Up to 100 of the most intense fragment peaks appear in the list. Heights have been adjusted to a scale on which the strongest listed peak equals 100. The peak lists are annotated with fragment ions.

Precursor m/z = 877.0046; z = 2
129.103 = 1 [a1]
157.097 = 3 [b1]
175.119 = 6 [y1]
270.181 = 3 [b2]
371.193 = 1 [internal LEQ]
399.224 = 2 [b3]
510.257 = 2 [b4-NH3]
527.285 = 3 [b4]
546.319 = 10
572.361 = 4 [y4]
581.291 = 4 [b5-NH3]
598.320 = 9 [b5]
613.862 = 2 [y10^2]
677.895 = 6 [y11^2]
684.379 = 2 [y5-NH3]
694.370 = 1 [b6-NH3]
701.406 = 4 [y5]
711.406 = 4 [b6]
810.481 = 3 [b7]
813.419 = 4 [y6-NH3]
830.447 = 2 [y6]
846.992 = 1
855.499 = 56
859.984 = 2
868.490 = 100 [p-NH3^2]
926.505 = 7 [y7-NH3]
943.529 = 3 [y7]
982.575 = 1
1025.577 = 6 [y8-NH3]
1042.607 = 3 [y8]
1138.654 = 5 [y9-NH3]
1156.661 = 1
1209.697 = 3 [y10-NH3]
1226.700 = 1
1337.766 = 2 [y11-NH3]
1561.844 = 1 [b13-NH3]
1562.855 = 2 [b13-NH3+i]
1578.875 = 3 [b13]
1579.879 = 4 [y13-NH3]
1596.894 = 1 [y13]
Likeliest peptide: (+43.01)-LLEQALVIEEQLRR (almost certain)
Modified residues: carbamylation on the N-terminus
Molecular formula: C76H133N23O24
Cleavages seen: 11 of 13
Stretches of unproven order: Q11-R13

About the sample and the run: Sample source (organism): Homo sapiens. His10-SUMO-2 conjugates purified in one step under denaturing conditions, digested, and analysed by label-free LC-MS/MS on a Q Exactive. Sample conditions: strain: U2OS; treatment: hydroxyurea; time: 2 h; extract: His10-SUMO-2 conjugate purification (denaturing). The sample was digested using trypsin. MS/MS fragmentation: HCD.